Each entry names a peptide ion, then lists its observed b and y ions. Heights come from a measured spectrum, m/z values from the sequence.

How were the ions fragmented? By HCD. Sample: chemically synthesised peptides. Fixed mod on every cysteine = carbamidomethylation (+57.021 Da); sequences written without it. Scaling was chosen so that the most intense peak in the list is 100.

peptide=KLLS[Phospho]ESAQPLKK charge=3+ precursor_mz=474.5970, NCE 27
147.113 = 9 = y1+
242.186 = 6 = b2+
243.176 = 20 = y4++
275.208 = 10 = y2+
307.205 = 1 = y5++
355.270 = 7 = b3+
388.292 = 4 = y3+
485.345 = 100 = y4+
534.260 = 3 = y9++
590.802 = 6 = y10++
613.403 = 4 = y5+
647.344 = 6 = y11++
684.440 = 2 = y6+
809.380 = 2 = b7+
937.439 = 3 = b8+
1067.513 = 1 = y9+

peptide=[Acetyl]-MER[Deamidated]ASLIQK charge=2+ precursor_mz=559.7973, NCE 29
147.113 = 22 = y1+
275.171 = 27 = y2+
294.689 = 2 = y5++
303.101 = 19 = b2+
330.208 = 7 = y6++
388.255 = 23 = y3+
408.751 = 2 = y7++
460.186 = 6 = b3+
473.272 = 7 = y8++
501.340 = 18 = y4+
531.223 = 8 = b4+
588.372 = 59 = y5+
659.409 = 100 = y6+
816.494 = 12 = y7+
945.536 = 10 = y8+

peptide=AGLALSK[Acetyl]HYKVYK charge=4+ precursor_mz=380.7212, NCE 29
129.066 = 22 = b2+
147.113 = 49 = y1+
242.150 = 34 = b3+
310.176 = 59 = y2+
313.187 = 7 = b4+
350.705 = 1 = y5++
403.233 = 5 = y9+++
409.245 = 18 = y3+
410.737 = 2 = b8++
419.235 = 16 = y6++
426.912 = 2 = y10+++
504.287 = 23 = y7++
537.340 = 17 = y4+
547.803 = 100 = y8++
604.345 = 54 = y9++
605.851 = 2 = b11++
639.864 = 74 = y10++
687.382 = 4 = b12++
700.403 = 23 = y5+
837.462 = 40 = y6+
1007.567 = 5 = y7+
1094.599 = 15 = y8+

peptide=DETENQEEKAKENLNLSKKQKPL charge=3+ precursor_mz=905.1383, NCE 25
229.155 = 100 = y2+
245.077 = 11 = b2+
346.124 = 6 = b3+
357.250 = 10 = y3+
475.167 = 3 = b4+
528.332 = 3 = y9++
589.210 = 2 = b5+
613.403 = 7 = y5+
641.896 = 9 = y11++
706.417 = 5 = y12++
716.315 = 5 = b12++
717.269 = 4 = b6+
770.464 = 6 = y13++
773.337 = 3 = b13++
805.983 = 12 = y14++
828.530 = 13 = y7+
829.879 = 5 = b14++
846.311 = 4 = b7+
870.031 = 10 = y15++
886.900 = 7 = b15++
934.552 = 13 = y16++
941.614 = 6 = y8+
943.442 = 9 = b16++
999.073 = 12 = y17++
1051.006 = 6 = b18++
1055.657 = 9 = y9+
1063.102 = 8 = y18++
1115.053 = 12 = b19++
1120.124 = 21 = y19++
1174.486 = 3 = b10+
1179.083 = 12 = b20++
1184.645 = 6 = y20++
1235.169 = 9 = y21++
1243.130 = 58 = b21++

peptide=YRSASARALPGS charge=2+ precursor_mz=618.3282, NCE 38
106.050 = 15 = y1+
260.124 = 100 = y3+
320.172 = 14 = b2+
396.709 = 43 = b7++
432.228 = 23 = b8++
488.770 = 34 = b9++
536.797 = 13 = y11++
537.296 = 8 = b10++
565.273 = 8 = b5+
565.807 = 12 = b11++
671.383 = 8 = y7+
758.416 = 9 = y8+
829.453 = 30 = y9+
916.485 = 91 = y10+

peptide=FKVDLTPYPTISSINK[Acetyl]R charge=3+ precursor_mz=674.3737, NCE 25
175.119 = 15 = y1+
276.171 = 9 = b2+
373.711 = 4 = y6++
401.229 = 5 = b7++
430.253 = 3 = y7++
459.267 = 25 = y3+
482.761 = 4 = b8++
529.304 = 73 = y9++
531.287 = 3 = b9++
572.352 = 19 = y4+
581.811 = 9 = b10++
603.350 = 15 = b5+
638.353 = 3 = b11++
659.383 = 58 = y5+
681.869 = 6 = b12++
704.398 = 24 = b6+
746.416 = 100 = y6+
859.500 = 30 = y7+
960.547 = 18 = y8+
964.514 = 64 = b8+
1057.600 = 32 = y9+
1162.614 = 16 = b10+

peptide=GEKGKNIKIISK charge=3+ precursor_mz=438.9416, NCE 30
147.113 = 40 = y1+
187.071 = 30 = b2+
234.145 = 61 = y2+
294.708 = 9 = y5++
307.666 = 7 = b6++
347.229 = 32 = y3+
351.250 = 7 = y6++
364.208 = 6 = b7++
372.188 = 5 = b4+
408.271 = 10 = y7++
428.256 = 37 = b8++
460.313 = 61 = y4+
472.319 = 4 = y8++
484.798 = 39 = b9++
500.283 = 14 = b5+
500.829 = 100 = y9++
541.340 = 46 = b10++
564.877 = 100 = y10++
584.856 = 22 = b11++
588.408 = 33 = y5+
614.326 = 10 = b6+
701.492 = 11 = y6+
727.410 = 16 = b7+
815.535 = 8 = y7+
968.589 = 4 = b9+
1000.651 = 3 = y9+

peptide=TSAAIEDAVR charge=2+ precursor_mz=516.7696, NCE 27
175.119 = 15 = y1+
189.087 = 42 = b2+
260.124 = 27 = b3+
274.187 = 3 = y2+
331.161 = 37 = b4+
345.224 = 13 = y3+
351.693 = 10 = y6++
387.211 = 3 = y7++
422.730 = 7 = y8++
444.245 = 9 = b5+
460.251 = 20 = y4+
466.246 = 4 = y9++
589.294 = 100 = y5+
702.378 = 91 = y6+
773.415 = 87 = y7+
844.452 = 97 = y8+
931.484 = 13 = y9+

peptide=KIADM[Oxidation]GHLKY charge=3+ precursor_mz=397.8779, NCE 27
182.081 = 62 = y1+
242.186 = 18 = b2+
280.663 = 16 = y4++
309.174 = 10 = y5++
310.176 = 33 = y2+
382.692 = 36 = y6++
385.187 = 23 = b7++
423.260 = 23 = y3+
428.250 = 27 = b4+
440.205 = 30 = y7++
441.729 = 16 = b8++
475.724 = 100 = y8++
505.776 = 14 = b9++
532.266 = 68 = y9++
560.319 = 12 = y4+
617.341 = 16 = y5+
764.376 = 12 = y6+
769.366 = 26 = b7+
879.403 = 27 = y7+
882.450 = 11 = b8+
950.440 = 30 = y8+

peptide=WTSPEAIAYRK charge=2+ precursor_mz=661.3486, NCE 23
147.113 = 3 = y1+
288.134 = 22 = b2+
375.166 = 7 = b3+
466.277 = 3 = y3+
474.269 = 29 = y8++
517.785 = 100 = y9++
537.314 = 21 = y4+
568.309 = 13 = y10++
601.262 = 2 = b5+
650.398 = 6 = y5+
721.436 = 7 = y6+
785.383 = 6 = b7+
850.478 = 3 = y7+
947.531 = 57 = y8+
1034.563 = 51 = y9+
1135.611 = 11 = y10+
1175.584 = 3 = b10+

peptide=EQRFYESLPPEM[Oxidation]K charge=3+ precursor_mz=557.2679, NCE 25
294.148 = 2 = y2+
309.152 = 49 = y5++
365.694 = 2 = y6++
427.196 = 2 = b6++
470.712 = 9 = b7++
520.244 = 12 = y4+
527.254 = 4 = b8++
561.278 = 1 = b4+
617.296 = 100 = y5+
724.341 = 4 = b5+
730.380 = 3 = y6+
817.412 = 6 = y7+
853.384 = 5 = b6+
940.416 = 22 = b7+
946.455 = 1 = y8+
1053.500 = 16 = b8+

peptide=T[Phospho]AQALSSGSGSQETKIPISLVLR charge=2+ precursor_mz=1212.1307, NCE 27
175.119 = 9 = y1+
288.203 = 5 = y2+
587.388 = 8 = y5+
797.524 = 100 = y7+
842.983 = 4 = y16++
886.499 = 11 = y17++
910.608 = 18 = y8+
930.015 = 21 = y18++
986.557 = 12 = y19++
1022.076 = 42 = y20++
1038.703 = 6 = y9+
1086.105 = 20 = y21++
1121.624 = 51 = y22++
1139.751 = 12 = y10+
1268.794 = 6 = y11+
1483.884 = 5 = y13+
1540.906 = 8 = y14+
1626.737 = 16 = b16+
1771.991 = 6 = y17+